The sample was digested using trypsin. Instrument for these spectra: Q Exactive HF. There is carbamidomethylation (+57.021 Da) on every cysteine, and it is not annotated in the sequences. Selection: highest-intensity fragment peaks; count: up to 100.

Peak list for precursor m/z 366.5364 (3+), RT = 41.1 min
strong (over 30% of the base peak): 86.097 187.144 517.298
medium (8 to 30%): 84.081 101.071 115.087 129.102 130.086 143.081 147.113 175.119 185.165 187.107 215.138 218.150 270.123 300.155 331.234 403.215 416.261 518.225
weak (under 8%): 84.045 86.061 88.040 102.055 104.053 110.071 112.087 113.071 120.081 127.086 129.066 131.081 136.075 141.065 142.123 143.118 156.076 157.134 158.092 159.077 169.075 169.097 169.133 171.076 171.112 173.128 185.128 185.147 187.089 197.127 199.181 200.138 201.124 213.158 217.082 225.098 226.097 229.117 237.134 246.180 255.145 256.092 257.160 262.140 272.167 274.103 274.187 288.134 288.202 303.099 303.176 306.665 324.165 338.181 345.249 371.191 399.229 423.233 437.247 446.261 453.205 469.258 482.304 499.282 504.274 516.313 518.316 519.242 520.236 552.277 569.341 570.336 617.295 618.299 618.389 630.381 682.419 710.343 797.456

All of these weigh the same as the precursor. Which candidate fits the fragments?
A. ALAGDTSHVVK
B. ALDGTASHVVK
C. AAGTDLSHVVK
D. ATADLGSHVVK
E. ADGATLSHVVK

Choose C, AAGTDLSHVVK. b and y ion matches: 7 for A, 8 for B, 10 for C, 6 for D and 7 for E.

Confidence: 0.99
What each peak is: 86.097 [L/I immonium], 115.087 [a2], 147.113 [y1], 129.102 [y1-18], 130.086 [y1-17], 84.081 [K-17 immonium], 143.081 [b2], 110.071 [H immonium], 324.165 [int(SHV)], 569.341 [y5], 797.456 [y7], 453.205 [int(DLSH)], 256.092 [int(GTD-18)], 173.128 [y3^2], 246.180 [y2], 682.419 [y6], 88.040 [D immonium], 399.229 [y7^2], 338.181 [int(LSH)], 423.233 [int(SHVV)], 437.247 [int(LSHV)], 482.304 [y4], 469.258 [y9-18^2], 345.249 [y3], 274.103 [int(GTD)], 570.336 [y5+i]